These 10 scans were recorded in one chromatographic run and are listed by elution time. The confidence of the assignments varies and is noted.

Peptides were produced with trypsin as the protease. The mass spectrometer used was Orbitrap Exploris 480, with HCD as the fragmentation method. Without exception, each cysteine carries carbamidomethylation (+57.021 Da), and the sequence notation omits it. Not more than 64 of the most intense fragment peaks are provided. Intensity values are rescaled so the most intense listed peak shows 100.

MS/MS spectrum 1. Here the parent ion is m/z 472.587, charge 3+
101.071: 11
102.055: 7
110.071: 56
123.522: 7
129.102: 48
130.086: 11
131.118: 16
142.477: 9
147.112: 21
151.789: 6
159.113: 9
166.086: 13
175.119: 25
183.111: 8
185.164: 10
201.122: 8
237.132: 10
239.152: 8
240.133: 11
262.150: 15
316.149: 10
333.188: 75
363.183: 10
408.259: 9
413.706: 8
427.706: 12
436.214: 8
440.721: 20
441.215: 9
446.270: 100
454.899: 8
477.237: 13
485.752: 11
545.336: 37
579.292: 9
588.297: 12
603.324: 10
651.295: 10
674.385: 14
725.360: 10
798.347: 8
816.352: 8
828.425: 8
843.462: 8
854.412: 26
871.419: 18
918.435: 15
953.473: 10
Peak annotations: 175.119 (y1+), 262.150 (y2+), 333.188 (y3+), 446.270 (y4+), 545.336 (y5+), 674.385 (y6+), 871.419 (b7+), 436.214 (b7++), 485.752 (b8++), 239.152 (b2-H2O+), 240.133 (b2-NH3+), 725.360 (b6-NH3+), 363.183 (b6-NH3++), 854.412 (b7-NH3+), 427.706 (b7-NH3++), 953.473 (b8-NH3+), 477.237 (b8-NH3++), 101.071 (a1+), 102.055 (immonium E)
Shortlist:
1. QKREEAEVIASR (0.85)
Calculated mass: 1414.7528 Da | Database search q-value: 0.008 | Observed mass: 1414.739 Da

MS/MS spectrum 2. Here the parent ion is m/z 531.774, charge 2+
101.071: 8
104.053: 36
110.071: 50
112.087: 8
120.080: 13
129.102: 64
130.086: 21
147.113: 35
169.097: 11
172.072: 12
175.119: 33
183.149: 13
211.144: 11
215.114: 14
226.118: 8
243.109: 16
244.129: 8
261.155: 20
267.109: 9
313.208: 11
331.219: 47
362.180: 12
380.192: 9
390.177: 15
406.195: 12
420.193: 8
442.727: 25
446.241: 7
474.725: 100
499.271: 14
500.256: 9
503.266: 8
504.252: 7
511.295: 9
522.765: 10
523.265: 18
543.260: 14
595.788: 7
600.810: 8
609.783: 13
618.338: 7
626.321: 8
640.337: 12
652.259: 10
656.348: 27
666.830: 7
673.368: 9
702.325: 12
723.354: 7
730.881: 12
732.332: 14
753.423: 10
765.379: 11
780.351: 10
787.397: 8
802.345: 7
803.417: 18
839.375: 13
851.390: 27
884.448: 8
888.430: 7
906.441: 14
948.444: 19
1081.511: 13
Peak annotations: 175.119 (y1+), 331.219 (y2+), 446.241 (y3+), 673.368 (y5+), 172.072 (b3+), 243.109 (b4+), 390.177 (b5+), 503.266 (b6+), 732.332 (b8+), 888.430 (b9+), 313.208 (y2-H2O+), 543.260 (y4-NH3+), 656.348 (y5-NH3+), 803.417 (y6-NH3+), 215.114 (a4+), 362.180 (a5+), 522.765 (precursor-H2O++), 523.265 (precursor-NH3++), 112.087 (immonium R-NH3), 120.080 (immonium F)
Shortlist:
1. GGGAFLNDRR (0.95)
Calculated mass: 1061.5366 Da | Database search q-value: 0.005 | Observed mass: 1061.533 Da
Likely also present: MDTRPTHIEHLNK/3 at m/z 531.27, with 147.113 (y1+), 261.155 (y2+), 511.295 (y4+), 640.337 (y5+), 702.325 (b6+), 753.423 (y6+), 1081.511 (b9+)

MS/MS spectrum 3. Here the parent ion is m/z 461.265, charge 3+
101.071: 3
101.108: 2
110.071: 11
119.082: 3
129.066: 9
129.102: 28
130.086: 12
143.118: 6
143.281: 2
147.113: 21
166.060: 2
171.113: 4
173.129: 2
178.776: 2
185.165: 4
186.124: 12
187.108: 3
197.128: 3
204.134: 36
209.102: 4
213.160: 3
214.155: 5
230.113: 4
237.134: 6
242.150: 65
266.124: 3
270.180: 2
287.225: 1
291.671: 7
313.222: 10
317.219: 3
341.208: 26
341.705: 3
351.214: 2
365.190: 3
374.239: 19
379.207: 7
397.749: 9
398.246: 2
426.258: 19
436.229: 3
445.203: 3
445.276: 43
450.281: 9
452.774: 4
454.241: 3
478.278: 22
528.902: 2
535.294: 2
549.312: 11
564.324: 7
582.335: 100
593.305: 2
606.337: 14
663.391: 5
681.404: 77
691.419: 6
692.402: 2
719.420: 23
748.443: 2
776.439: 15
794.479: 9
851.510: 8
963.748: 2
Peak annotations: none made
Shortlist: unassigned
Observed mass: 1380.773 Da
Part of the spectrum fits: AGIVHAGIGK/2 at m/z 461.78, with 129.066 (b2+), 147.113 (y1+), 204.134 (y2+), 242.150 (b3+), 317.219 (y3+), 374.239 (y4+), 445.276 (y5+), 478.278 (b5+), 549.312 (b6+), 582.335 (y6+), 606.337 (b7+), 681.404 (y7+), 719.420 (b8+), 776.439 (b9+), 851.510 (y9+)

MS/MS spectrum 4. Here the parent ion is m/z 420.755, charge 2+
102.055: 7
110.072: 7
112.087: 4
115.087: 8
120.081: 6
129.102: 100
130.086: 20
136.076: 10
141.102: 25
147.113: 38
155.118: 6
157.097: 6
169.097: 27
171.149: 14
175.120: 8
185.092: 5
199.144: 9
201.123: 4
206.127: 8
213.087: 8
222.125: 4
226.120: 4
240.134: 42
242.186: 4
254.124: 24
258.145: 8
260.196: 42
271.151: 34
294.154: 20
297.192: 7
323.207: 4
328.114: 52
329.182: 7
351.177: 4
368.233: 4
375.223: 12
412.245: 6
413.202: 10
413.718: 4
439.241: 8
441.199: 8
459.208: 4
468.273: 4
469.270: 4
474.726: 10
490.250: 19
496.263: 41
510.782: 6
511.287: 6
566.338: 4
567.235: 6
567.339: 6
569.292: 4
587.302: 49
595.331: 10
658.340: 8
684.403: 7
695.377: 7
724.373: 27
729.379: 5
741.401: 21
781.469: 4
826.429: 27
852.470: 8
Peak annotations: none made
Shortlist: not identified
Observed mass: 839.495 Da
Part of the spectrum fits: NRPAGVEKPAAPDDLK/4 at m/z 420.23, with 147.113 (y1+), 260.196 (y2+), 271.151 (b2+), 375.223 (y3+), 439.241 (b4+), 490.250 (y4+), 496.263 (b5+), 587.302 (y5+), 595.331 (b6+), 658.340 (y6+), 724.373 (b7+), 729.379 (y7+), 826.429 (y8+), 852.470 (b8+)

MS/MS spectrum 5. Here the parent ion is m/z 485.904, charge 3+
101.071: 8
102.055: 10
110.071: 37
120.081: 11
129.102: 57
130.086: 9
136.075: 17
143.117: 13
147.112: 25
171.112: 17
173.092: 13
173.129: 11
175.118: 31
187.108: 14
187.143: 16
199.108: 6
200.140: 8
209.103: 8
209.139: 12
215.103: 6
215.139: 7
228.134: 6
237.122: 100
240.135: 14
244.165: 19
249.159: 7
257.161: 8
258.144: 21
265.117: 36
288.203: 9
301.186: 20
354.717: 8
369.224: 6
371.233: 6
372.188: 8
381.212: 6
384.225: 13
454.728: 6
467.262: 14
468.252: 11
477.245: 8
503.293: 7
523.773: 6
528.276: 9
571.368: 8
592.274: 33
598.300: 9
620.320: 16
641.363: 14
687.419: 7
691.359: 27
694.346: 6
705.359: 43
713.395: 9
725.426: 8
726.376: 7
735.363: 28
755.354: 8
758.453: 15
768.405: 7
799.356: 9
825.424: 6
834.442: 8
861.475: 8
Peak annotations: none made
Shortlist: no reliable match
Observed mass: 1454.690 Da

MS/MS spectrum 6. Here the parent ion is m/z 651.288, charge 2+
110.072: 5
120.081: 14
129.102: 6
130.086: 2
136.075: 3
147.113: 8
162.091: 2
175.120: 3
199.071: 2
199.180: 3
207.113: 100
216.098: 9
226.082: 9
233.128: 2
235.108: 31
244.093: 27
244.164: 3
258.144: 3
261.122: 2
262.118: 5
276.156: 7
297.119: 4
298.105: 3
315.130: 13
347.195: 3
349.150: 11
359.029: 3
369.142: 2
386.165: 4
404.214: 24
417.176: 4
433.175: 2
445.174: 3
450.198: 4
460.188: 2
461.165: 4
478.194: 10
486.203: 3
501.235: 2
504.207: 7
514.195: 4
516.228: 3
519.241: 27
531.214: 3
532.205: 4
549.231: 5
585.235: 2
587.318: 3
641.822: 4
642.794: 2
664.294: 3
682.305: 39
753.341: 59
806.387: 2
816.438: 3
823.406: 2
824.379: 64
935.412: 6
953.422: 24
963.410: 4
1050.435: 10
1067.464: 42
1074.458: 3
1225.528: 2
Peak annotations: none made
Shortlist: unidentified
Observed mass: 1300.561 Da

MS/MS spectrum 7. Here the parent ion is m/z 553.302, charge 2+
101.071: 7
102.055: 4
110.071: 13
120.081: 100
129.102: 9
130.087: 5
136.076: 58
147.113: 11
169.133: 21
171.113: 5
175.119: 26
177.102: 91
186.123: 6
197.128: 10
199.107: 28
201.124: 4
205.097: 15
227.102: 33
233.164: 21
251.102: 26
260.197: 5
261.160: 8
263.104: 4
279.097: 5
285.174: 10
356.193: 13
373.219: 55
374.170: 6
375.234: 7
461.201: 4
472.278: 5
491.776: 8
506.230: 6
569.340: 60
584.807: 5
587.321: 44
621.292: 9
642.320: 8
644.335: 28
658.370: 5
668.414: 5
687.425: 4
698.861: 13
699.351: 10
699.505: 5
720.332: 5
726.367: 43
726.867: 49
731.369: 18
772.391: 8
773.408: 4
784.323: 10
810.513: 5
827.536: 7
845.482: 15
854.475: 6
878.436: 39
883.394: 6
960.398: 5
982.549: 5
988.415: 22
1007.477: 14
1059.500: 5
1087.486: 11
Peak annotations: none made
Shortlist: no reliable match
Observed mass: 1104.589 Da
Part of the spectrum fits: GFYDYRGEVPVPTR/3 at m/z 552.61, with 175.119 (y1+), 205.097 (b2+), 373.219 (y3+), 569.340 (y5+), 854.475 (y8+), 988.415 (b8+), 1087.486 (b9+)

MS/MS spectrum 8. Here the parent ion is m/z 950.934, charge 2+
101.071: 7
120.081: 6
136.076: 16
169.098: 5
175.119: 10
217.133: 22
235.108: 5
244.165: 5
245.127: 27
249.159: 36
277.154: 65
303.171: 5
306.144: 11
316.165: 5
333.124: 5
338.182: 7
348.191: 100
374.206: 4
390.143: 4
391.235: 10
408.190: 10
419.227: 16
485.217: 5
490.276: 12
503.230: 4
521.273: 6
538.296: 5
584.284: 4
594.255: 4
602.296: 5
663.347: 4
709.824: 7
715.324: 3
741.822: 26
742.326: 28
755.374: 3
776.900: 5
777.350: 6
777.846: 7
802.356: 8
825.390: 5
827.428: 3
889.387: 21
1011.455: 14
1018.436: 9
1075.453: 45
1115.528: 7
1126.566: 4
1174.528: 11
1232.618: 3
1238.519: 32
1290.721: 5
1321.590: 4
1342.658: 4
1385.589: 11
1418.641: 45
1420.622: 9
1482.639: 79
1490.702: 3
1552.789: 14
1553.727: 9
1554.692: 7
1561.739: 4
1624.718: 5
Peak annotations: 175.119 (y1+), 338.182 (y2+), 485.217 (y3+), 584.284 (y4+), 715.324 (y5+), 802.356 (y6+), 889.387 (y7+), 1018.436 (y8+), 1075.453 (y9+), 1238.519 (y10+), 1385.589 (y11+), 1482.639 (y12+), 741.822 (y12++), 777.350 (y13++), 1624.718 (y14+), 277.154 (b2+), 348.191 (b3+), 419.227 (b4+), 663.347 (b6+), 825.390 (y7-CH4SO+), 1011.455 (y9-CH4SO+), 1321.590 (y11-CH4SO+), 1418.641 (y12-CH4SO+), 709.824 (y12-CH4SO++), 249.159 (a2+), 391.235 (a4+), 169.098 (int AP), 217.133 (int PF-CO), 235.108 (int YA), 245.127 (int PF), 306.144 (int YAA), 316.165 (int APF), 408.190 (int PFY), 594.255 (int PFYGE), 120.081 (immonium F), 136.076 (immonium Y), 742.326 (y12++ iso1), 777.846 (y13++ iso1)
Shortlist:
1. LYAAPFYGESSMVM(ox)YR (0.99)
Calculated mass: 1899.8535 Da | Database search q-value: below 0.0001 | Observed mass: 1899.853 Da

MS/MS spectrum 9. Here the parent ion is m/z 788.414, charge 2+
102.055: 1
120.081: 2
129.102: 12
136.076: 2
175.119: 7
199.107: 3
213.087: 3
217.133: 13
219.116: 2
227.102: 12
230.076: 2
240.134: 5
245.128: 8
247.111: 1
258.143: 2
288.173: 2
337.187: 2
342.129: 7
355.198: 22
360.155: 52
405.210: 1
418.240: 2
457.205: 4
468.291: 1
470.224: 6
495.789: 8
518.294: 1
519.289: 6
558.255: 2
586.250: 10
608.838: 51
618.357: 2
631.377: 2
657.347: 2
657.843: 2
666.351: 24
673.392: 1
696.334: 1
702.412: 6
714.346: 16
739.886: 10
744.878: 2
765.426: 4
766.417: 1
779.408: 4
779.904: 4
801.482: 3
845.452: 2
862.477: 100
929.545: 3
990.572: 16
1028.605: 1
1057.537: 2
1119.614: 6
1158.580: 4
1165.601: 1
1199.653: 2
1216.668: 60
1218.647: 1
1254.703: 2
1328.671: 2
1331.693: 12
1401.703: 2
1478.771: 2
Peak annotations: none made
Shortlist: no peptide assigned
Observed mass: 1574.813 Da
Part of the spectrum fits: EYATVEGDTGSPEVQVAILTER/3 at m/z 788.72, with 175.119 (y1+), 405.210 (y3+), 518.294 (y4+), 631.377 (y5+), 702.412 (y6+), 801.482 (y7+), 929.545 (y8+), 1028.605 (y9+), 1254.703 (y11+)

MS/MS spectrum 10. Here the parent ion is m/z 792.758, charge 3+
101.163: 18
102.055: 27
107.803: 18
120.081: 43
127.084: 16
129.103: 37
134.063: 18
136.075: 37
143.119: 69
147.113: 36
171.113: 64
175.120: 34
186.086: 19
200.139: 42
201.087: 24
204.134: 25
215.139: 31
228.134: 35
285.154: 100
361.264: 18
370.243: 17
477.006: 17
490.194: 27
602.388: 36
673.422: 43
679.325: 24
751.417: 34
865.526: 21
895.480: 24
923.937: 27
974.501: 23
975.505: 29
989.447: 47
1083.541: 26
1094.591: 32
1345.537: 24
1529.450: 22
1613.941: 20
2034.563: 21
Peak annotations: none made
Shortlist: not identified
Observed mass: 2375.252 Da